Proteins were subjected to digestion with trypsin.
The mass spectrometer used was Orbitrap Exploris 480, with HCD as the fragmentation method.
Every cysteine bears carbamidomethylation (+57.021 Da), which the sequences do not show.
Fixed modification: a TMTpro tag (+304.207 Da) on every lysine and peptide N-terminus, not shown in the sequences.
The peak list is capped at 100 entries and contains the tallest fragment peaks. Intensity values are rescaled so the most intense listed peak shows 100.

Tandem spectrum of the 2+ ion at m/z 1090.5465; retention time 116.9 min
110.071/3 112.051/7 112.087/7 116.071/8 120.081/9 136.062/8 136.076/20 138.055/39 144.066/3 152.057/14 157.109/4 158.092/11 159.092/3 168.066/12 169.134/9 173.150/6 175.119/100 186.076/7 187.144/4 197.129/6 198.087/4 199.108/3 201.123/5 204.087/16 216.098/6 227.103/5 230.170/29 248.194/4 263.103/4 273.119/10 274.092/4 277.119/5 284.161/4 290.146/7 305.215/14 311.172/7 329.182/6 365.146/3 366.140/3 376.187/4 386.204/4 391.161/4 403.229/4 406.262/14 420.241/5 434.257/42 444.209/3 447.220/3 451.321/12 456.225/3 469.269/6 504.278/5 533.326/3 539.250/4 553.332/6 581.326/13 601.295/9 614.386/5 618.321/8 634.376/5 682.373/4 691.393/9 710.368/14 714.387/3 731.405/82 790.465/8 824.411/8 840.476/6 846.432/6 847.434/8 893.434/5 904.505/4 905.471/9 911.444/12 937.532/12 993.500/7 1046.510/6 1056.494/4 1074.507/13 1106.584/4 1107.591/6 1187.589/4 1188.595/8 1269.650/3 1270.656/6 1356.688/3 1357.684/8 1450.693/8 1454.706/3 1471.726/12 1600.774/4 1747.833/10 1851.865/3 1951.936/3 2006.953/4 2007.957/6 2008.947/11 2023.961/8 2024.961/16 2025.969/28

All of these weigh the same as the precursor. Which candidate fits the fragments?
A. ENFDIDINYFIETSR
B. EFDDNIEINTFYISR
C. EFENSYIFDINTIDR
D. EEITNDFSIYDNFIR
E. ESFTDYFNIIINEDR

C - EFENSYIFDINTIDR. For the b and y ions, the match counts are 2 for A, 3 for B, 18 for C, 2 for D and 3 for E.

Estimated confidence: 0.99
Peak assignments: 112.087: R-NH3 immonium, 120.081: F immonium, 136.076: Y immonium, 157.109: y1-H2O, 158.092: y1-NH3, 175.119: y1, 198.087: int NT-H2O, 216.098: int NT, 263.103: int FD, 273.119: y2-NH3, 277.119: int FE, 290.146: y2, 305.215: intact tag, 311.172: int INT-H2O, 329.182: int INT, 365.146: int NSY, 376.187: int IFD, 386.204: y3-NH3, 391.161: int FEN, 403.229: y3, 406.262: a1, 434.257: b1, 444.209: int DINT, 504.278: y4, 539.250: int YIFD, 553.332: a2, 581.326: b2, 601.295: y5-NH3, 618.321: y5, 682.373: a3, 710.368: b3, 731.405: y6, 824.411: b4, 846.432: y7, 893.434: b5-H2O, 911.444: b5, 993.500: y8, 1046.510: a6, 1056.494: b6-H2O, 1074.507: b6, 1106.584: y9, 1187.589: b7, 1269.650: y10, 1356.688: y11